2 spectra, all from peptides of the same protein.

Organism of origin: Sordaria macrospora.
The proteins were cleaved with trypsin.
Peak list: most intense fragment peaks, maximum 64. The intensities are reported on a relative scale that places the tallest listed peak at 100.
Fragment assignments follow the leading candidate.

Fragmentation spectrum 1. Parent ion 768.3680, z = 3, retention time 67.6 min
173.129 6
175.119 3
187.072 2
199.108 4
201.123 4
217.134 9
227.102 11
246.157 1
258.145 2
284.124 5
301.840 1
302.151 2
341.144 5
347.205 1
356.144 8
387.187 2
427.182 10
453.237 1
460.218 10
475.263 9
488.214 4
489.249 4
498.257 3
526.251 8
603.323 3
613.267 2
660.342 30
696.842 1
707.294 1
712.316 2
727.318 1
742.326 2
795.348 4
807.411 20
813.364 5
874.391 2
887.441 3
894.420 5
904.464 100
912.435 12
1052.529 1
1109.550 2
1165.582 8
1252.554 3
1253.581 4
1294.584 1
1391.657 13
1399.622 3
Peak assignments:
y1 175.119
y2 246.157
y3 347.205
y5 475.263
y6 603.323
y7 660.342
y8 807.411
y9 904.464
y12 1165.582
y14 1391.657
b2 201.123
b3 258.145
b4 387.187
b7 742.326
b8 813.364
b9 912.435
b13 1252.554
b14 1399.622
y9-NH3 887.441
b8-H2O 795.348
b9-H2O 894.420
a2 173.129
int(GE) 187.072
int(EP-CO) 199.108
int(EP) 227.102
int(GEP) 284.124
int(GFP) 302.151
int(PEGG) 341.144
int(EPE) 356.144
int(PEEA) 427.182
int(PEGGF) 488.214
int(PEEAV) 526.251
Leading candidate: SLGEPEEAVPEGGFPFGQGATAR (99%)

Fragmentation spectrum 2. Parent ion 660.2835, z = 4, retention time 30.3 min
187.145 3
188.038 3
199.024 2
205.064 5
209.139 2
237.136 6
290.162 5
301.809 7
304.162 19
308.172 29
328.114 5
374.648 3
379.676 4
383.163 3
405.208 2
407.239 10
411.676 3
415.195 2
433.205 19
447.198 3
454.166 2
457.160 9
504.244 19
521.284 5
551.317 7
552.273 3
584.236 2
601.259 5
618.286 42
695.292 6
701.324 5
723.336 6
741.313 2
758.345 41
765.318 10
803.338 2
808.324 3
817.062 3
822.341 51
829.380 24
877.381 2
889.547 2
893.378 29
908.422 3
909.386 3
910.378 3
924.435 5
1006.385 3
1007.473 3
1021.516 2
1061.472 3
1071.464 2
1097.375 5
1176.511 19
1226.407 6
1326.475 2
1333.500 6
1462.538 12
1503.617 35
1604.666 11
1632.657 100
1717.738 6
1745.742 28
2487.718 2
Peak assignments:
y2 304.162
y3 433.205
y4 504.244
y5 618.286
y6 765.318
y6 2+ 383.163
y7 822.341
y7 2+ 411.676
y8 893.378
y8 2+ 447.198
b3 308.172
b4 407.239
b5 521.284
b7 723.336
b11 1061.472
b12 1176.511
b15 1503.617
b16 1632.657
b17 1745.742
y3-H2O 415.195
y5-NH3 601.259
y6-CH4SO 701.324
y6-NH3 2+ 374.648
y7-CH4SO 758.345
y7-CH4SO 2+ 379.676
y8-CH4SO 829.380
b3-H2O 290.162
b16-NH3 2+ 808.324
a16 1604.666
a17 1717.738
int(GM[Oxidation]) 205.064
int(VH-CO) 209.139
int(VH) 237.136
int(DPD) 328.114
int(PDDE) 457.160
Leading candidate: AVHVNSN[Deamidated]GSGHDPDDELAGM[Oxidation]NAEER (95%)

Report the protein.
Glc8 protein (SMACR_07952, A0A8S8ZSQ0).

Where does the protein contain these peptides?
SLGEPEEAVPEGGFPFGQGATAR (199-221), AVHVNSNGSGHDPDDELAGMNAEER (233-257).

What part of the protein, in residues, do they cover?
Coverage = 48/311 residues = 15%.